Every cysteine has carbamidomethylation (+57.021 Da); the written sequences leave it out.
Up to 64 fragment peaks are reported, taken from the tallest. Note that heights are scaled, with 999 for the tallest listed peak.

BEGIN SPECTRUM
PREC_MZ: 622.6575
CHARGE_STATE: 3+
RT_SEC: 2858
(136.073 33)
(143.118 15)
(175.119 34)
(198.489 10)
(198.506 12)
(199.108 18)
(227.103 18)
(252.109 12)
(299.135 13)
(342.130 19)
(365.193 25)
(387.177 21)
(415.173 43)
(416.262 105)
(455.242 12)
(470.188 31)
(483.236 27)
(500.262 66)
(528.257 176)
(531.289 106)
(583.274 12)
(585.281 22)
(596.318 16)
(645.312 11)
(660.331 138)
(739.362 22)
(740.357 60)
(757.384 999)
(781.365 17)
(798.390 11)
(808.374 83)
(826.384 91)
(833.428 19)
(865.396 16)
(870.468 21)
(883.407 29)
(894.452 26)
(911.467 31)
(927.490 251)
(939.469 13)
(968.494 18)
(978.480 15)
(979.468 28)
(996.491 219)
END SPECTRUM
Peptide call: YGGHLPNSIGIPEDQLR
Probability: 99%
Mods: none | Precursor mass error: +4.0 ppm | From protein: Class II fructose-1,6-bisphosphate aldolase (fba, A0A0B7GVL6) | Observed mass: 1864.951 Da | Order not fixed by the main ion series: Y1-H4, P6-S8, Q15-L16
Fragment matches:
175.119	y1
199.108	internal PE-CO
227.103	internal PE
252.109	internal GGH
299.135	internal PNS
342.130	internal PED
365.193	internal GGHL
387.177	a4
415.173	b4
416.262	y3
455.242	y8-H2O^2
470.188	internal PEDQ
500.262	a5
528.257	b5
531.289	y4
583.274	internal PEDQL
660.331	y5
740.357	y6-NH3
757.384	y6
781.365	b15-NH3^2
798.390	a8
808.374	b8-H2O
826.384	b8
870.468	y7
927.490	y8
939.469	b9
968.494	a10
978.480	b10-H2O
979.468	b10-NH3
996.491	b10

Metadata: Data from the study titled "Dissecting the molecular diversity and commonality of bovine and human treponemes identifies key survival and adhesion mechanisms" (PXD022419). Conditions of this sample: organism: Treponema phagedenis; material: cell pellet. Cleaved with trypsin. Spectra were acquired on Q Exactive.